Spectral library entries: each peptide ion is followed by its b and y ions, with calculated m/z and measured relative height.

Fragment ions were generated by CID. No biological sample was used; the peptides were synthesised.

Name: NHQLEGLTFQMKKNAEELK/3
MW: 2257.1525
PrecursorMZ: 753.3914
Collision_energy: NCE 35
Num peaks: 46
247.130 2 b4^2
252.109 131 b2
260.197 48 y2
295.163 4 y5^2
340.162 20 b6^2
352.185 6 y6^2
380.168 44 b3
389.239 38 y3
416.232 29 y7^2
480.280 25 y8^2
493.252 46 b4
518.282 41 y4
545.800 44 y9^2
584.791 16 b10^2
589.319 53 y5
609.829 67 y10^2
622.294 117 b5
650.311 52 b11^2
679.316 83 b6
683.363 246 y11^2
703.362 209 y6
714.359 111 b12^2
778.406 68 b13^2
790.429 66 y13^2
792.400 130 b7
818.940 187 y14^2
831.457 152 y7
835.428 59 b14^2
883.461 438 y15^2
893.448 93 b8
935.467 114 b16^2
940.003 947 y16^2
959.552 112 y8
999.989 172 b17^2
1004.033 999 y17^2
1040.516 48 b9
1056.531 174 b18^2
1072.562 37 y18^2
1090.593 71 y9
1168.575 23 b10
1218.651 24 y10
1299.615 15 b11
1365.719 9 y11
1427.710 9 b12
1466.767 4 y12
1636.873 2 y14

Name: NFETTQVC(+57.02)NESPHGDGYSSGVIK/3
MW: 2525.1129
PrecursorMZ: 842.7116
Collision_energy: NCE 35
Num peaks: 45
252.163 2 y5^2
260.197 16 y2
262.119 66 b2
359.265 8 y3
377.211 12 y7^2
391.161 117 b3
492.209 55 b4
503.319 24 y5
560.275 177 y11^2
590.351 22 y6
593.257 46 b5
608.801 176 y12^2
652.318 408 y13^2
721.315 103 b6
753.414 29 y7
772.825 16 b13^2
773.860 160 y15^2
801.336 31 b14^2
810.436 157 y8
820.384 271 b7
853.876 417 y16^2
858.850 10 b15^2
887.360 37 b16^2
903.410 581 y17^2
925.463 9 y9
967.439 293 y18^2
968.892 167 b17^2
980.414 35 b8
982.484 45 y10
1012.408 19 b18^2
1017.963 414 y19^2
1068.487 890 y20^2
1084.435 22 b20^2
1094.457 24 b9
1119.543 100 y11
1133.008 999 y21^2
1133.969 256 b21^2
1190.511 83 b22^2
1206.542 25 y22^2
1216.596 22 y12
1223.500 117 b10
1303.628 15 y13
1310.532 31 b11
1546.713 79 y15
1706.744 7 y16

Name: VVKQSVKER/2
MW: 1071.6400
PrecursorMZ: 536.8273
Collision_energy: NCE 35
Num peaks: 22
175.119 742 y1
199.144 132 b2
228.152 57 b4^2
266.166 12 y4^2
304.162 137 y2
321.203 5 b6^2
327.239 80 b3
373.711 134 y6^2
385.250 101 b7^2
432.257 209 y3
449.771 75 b8^2
455.298 292 b4
487.293 663 y8^2
531.325 143 y4
542.330 133 b5
618.357 654 y5
641.398 82 b6
746.416 924 y6
769.493 77 b7
874.510 354 y7
898.536 999 b8
973.579 12 y8

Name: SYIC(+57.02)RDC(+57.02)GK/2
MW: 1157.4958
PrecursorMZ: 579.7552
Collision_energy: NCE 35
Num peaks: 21
204.134 43 y2
240.100 18 y4^2
251.103 145 b2
318.150 4 y5^2
364.165 531 y3
364.187 531 b3
398.165 54 y6^2
398.176 54 b6^2
454.707 424 y7^2
478.192 59 b7^2
479.192 53 y4
506.702 91 b8^2
524.217 74 b4
536.239 178 y8^2
635.293 40 y5
680.318 20 b5
795.324 999 y6
795.345 999 b6
908.408 246 y7
955.376 135 b7
1012.398 190 b8

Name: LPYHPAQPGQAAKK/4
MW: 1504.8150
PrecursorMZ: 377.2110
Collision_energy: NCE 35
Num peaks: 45
116.086 1 y3^3
138.108 2 y2^2
139.766 1 y4^3
147.113 12 y1
173.626 2 y3^2
182.452 1 y5^3
201.459 1 y6^3
209.145 8 y4^2
211.144 11 b2
256.137 7 b4^2
273.174 5 y5^2
275.208 3 y2
276.496 4 y8^3
300.175 8 y9^3
304.663 1 b5^2
332.526 154 y10^3
340.182 21 b6^2
346.245 22 y3
350.211 51 y7^2
404.211 63 b7^2
414.240 13 y8^2
417.282 39 y4
432.567 143 y12^3
449.759 15 y9^2
452.737 7 b8^2
453.910 10 b13^3
464.918 999 y13^3
481.248 33 b9^2
498.285 61 y10^2
511.266 27 b4
545.277 29 b10^2
545.341 29 y5
566.815 33 y11^2
580.796 3 b11^2
602.362 3 y6
608.319 1 b5
616.315 6 b12^2
648.346 4 y12^2
679.356 2 b6
680.362 1 b13^2
699.415 27 y7
807.415 5 b7
827.473 1 y8
898.510 1 y9
995.563 1 y10

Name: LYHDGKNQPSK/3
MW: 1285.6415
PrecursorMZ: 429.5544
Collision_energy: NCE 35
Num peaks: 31
147.113 16 y1
166.102 4 y3^2
230.132 4 y4^2
234.145 13 y2
265.124 8 b4^2
277.155 130 b2
287.153 22 y5^2
293.635 3 b5^2
331.198 143 y3
351.201 112 y6^2
357.682 38 b6^2
379.711 738 y7^2
414.214 136 b3
414.704 64 b7^2
437.225 81 y8^2
459.256 22 y4
478.733 43 b8^2
505.754 999 y9^2
527.259 22 b9^2
529.241 302 b4
570.775 101 b10^2
573.299 79 y5
586.262 20 b5
587.286 463 y10^2
701.394 2 y6
714.357 29 b6
758.416 34 y7
828.400 2 b7
873.442 22 y8
956.458 1 b8
1010.501 1 y9